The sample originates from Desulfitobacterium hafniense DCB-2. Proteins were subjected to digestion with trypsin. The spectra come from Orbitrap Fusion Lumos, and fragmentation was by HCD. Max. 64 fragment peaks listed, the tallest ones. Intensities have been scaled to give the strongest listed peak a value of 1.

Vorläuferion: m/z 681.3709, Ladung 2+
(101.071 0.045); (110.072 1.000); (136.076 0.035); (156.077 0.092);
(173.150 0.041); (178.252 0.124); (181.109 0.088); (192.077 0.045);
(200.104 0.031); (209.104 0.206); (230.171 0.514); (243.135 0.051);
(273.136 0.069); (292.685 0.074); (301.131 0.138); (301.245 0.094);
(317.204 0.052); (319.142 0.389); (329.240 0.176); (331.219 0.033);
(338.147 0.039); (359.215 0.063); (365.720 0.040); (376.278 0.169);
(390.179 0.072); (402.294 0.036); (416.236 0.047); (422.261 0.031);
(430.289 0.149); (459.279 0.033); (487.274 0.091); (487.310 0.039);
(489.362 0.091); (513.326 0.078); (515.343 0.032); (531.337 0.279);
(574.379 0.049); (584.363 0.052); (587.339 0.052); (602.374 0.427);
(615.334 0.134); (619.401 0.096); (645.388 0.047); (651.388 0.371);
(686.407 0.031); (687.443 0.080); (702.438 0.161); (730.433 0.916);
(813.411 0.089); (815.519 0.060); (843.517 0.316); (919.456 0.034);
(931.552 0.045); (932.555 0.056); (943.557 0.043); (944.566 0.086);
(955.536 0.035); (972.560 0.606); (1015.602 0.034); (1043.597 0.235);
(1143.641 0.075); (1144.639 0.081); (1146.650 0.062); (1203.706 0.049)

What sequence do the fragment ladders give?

The neutral mass calculated from the precursor m/z 681.3709 and charge 2+ is 1360.727 Da.

Stepping through the b ions from the N-terminus, beginning from a proton (1.007):
b1 329.240: +328.233 = V with the terminal +229.16
b2 430.289: +101.049 = T
b3 531.337: +101.048 = T
b4 602.374: +71.037 = A
b5 730.433: +128.059 = Q
b6 843.517: +113.084 = L/I
b7 972.560: +129.043 = E
b8 1043.597: +71.037 = A
From the end of the b ladder to the whole peptide (MH+, less water): 300.13 = a gap that could be H + Y, or N + W

That gives [TMT6plex]-VTTAQLEA<gap 300.13>; these steps do not settle the rest. L = Leu or Ile.

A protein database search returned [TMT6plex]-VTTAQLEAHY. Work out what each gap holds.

300.13 = HY (calculated 300.122)
The whole peptide comes to 1360.719 Da, against 1360.727 measured.

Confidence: 99%
Peak labels: 101.071 (imm(Q)), 110.072 (imm(H)), 136.076 (imm(Y)), 181.109 (internal-AH-CO), 200.104 (internal-AQ), 209.104 (internal-AH), 230.171 (tag ion), 243.135 (internal-LE), 301.131 (y(2)-H2O), 301.245 (a(1)), 319.142 (y(2)), 329.240 (b(1)), 338.147 (internal-EAH), 390.179 (y(3)), 402.294 (a(2)), 430.289 (b(2)), 513.326 (b(3)-H2O), 531.337 (b(3)), 574.379 (a(4)), 584.363 (b(4)-H2O), 602.374 (b(4)), 702.438 (a(5)), 730.433 (b(5)), 815.519 (a(6)), 843.517 (b(6)), 944.566 (a(7)), 955.536 (b(7)-NH3), 972.560 (b(7)), 1015.602 (a(8)), 1043.597 (b(8))